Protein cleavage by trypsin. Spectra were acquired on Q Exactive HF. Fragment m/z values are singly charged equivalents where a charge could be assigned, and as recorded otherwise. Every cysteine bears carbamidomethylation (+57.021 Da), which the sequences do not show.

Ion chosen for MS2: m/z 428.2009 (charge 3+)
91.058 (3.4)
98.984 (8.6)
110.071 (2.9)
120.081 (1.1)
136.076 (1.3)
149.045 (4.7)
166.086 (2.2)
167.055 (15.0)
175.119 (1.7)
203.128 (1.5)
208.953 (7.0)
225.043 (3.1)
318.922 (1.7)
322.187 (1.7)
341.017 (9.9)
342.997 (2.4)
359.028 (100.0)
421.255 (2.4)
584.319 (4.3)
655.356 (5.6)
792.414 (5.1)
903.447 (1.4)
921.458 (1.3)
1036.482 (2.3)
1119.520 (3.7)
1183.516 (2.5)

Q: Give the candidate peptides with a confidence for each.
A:
#1 VM[Oxidation]DEHAYVFR	99%

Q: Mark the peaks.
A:
175.119 → y1
322.187 → y2
421.255 → y3
584.319 → y4
655.356 → y5
792.414 → y6
921.458 → y7
1036.482 → y8
1183.516 → y9
903.447 → y7-H2O
1119.520 → y9-CH4SO
110.071 → imm(H)
120.081 → imm(F)
136.076 → imm(Y)

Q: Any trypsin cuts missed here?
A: There are none.

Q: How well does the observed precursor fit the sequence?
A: Referenced to the computed m/z of 428.2010, the error is -0.3 ppm.